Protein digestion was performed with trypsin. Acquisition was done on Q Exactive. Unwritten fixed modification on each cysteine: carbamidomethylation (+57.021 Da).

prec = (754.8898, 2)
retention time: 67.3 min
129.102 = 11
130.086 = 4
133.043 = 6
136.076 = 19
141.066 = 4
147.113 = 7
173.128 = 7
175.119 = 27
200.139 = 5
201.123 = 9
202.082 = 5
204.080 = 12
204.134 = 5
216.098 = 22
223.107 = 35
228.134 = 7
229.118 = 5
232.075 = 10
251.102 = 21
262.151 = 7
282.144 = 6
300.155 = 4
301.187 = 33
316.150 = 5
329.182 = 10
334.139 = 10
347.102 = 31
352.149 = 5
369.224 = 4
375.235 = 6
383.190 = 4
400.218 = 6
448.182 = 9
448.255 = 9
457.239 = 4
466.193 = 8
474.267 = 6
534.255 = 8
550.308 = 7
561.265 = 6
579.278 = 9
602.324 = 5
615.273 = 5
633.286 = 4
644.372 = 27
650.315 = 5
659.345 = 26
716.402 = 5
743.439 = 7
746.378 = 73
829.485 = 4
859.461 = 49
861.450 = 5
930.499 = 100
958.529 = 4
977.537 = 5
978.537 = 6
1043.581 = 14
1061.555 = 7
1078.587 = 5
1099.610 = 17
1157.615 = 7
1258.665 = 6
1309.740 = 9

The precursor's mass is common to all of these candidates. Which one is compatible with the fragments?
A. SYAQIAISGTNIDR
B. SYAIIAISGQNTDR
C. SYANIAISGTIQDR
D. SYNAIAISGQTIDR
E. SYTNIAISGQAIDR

E

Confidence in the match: very strong, 99%
Fragment ions: y9 at 930.499, y7 at 746.378, y8 at 859.461, a2 at 223.107, y1 at 175.119, y6 at 659.345, internal TN at 216.098, b2 at 251.102, immonium Y at 136.076, y10 at 1043.581, internal TNI at 329.182, b3-H2O at 334.139, b4-H2O at 448.182, internal IS at 201.123, b5 at 579.278, b4 at 466.193, y11 at 1157.615, internal IS-CO at 173.128, internal NI at 228.134, internal TNIA at 400.218, y12 at 1258.665, b5-H2O at 561.265, y4 at 474.267, b6 at 650.315, internal ID at 229.118, b3 at 352.149, y5 at 602.324, internal NI-CO at 200.139, y4-NH3 at 457.239, internal AID at 300.155, b6-NH3 at 633.286
Probable co-eluting peptide: SGGM(ox)SNELNNIISR (2+, m/z 754.36): b3 at 202.082, y2 at 262.151, y3 at 375.235, y6 at 716.402, y7 at 829.485, y8 at 958.529